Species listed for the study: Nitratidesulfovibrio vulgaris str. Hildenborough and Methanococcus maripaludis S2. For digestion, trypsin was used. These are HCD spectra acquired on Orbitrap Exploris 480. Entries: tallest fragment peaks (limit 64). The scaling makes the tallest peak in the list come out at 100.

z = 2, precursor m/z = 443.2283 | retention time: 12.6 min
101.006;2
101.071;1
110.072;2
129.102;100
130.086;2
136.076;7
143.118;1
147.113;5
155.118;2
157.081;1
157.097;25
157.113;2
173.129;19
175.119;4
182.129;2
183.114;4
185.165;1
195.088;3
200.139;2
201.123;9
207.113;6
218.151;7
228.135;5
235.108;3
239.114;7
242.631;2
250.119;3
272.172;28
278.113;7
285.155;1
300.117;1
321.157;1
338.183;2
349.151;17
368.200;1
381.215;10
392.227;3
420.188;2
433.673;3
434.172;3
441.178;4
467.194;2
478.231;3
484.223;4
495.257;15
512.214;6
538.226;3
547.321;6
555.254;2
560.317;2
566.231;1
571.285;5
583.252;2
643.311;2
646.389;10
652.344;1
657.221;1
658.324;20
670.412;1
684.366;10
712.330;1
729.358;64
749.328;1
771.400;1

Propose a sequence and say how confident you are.
GVAYNYAK
Posterior probability: 0.99
Alternative assignments: none close

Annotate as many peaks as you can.
129.102 (a2) | 130.086 (y1-NH3) | 136.076 (imm Y) | 147.113 (y1) | 157.097 (b2) | 200.139 (a3) | 201.123 (y2-NH3) | 207.113 (internal AY-CO) | 218.151 (y2) | 228.135 (b3) | 235.108 (internal AY) | 250.119 (internal YN-CO) | 278.113 (internal YN) | 349.151 (internal AYN) | 381.215 (y3) | 441.178 (internal YNY) | 478.231 (y4-NH3) | 495.257 (y4) | 512.214 (internal AYNY) | 658.324 (y5) | 712.330 (y6-NH3) | 729.358 (y6)

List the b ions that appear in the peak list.
b2 and b3.

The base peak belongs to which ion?
The ion observed at m/z 129.102 is a2. It represents the first 2 residues (GV), charge 1+, minus CO.